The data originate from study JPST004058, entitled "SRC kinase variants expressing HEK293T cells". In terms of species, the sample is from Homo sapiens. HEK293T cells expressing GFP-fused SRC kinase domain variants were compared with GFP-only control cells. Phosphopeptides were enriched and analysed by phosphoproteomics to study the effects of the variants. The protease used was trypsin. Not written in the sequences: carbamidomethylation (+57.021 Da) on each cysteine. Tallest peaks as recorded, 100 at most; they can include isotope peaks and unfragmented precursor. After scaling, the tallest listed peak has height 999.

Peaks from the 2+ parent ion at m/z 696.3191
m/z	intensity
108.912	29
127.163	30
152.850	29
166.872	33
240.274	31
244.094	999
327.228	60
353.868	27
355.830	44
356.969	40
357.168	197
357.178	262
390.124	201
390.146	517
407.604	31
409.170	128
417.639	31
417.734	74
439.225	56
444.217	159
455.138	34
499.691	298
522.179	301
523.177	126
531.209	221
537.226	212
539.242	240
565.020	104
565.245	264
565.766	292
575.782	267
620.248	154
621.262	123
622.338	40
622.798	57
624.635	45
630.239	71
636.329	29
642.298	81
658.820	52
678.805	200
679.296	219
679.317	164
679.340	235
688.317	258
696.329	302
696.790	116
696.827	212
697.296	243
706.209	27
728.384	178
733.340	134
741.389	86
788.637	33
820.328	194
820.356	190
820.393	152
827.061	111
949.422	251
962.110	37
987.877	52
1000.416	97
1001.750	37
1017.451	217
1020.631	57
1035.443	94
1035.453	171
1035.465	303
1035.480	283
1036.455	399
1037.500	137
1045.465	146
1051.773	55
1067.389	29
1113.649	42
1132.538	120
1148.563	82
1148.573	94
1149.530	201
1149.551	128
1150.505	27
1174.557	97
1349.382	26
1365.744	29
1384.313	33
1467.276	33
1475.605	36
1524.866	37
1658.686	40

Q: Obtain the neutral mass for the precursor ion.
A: 1390.624 Da, where the mass equals 2 times (m/z − 1.00728).

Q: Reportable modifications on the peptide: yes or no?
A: Yes, record phosphorylation on Y10.

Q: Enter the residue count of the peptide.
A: Length: 11 residues.

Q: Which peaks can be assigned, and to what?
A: 390.15: y2; 620.25: y4; 733.34: y5; 820.36: y6; 1035.45: y8; 1148.56: y9; 244.09: b2; 357.18: b3; 444.22: b4; 1017.45: y8-H2O; 565.77: y9-H2O++

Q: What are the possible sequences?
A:
#1 DQLSQSIVMY[+79.9663]K (prob. 99%)

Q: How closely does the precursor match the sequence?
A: The computed m/z is 696.3175; the error is therefore +2.4 ppm.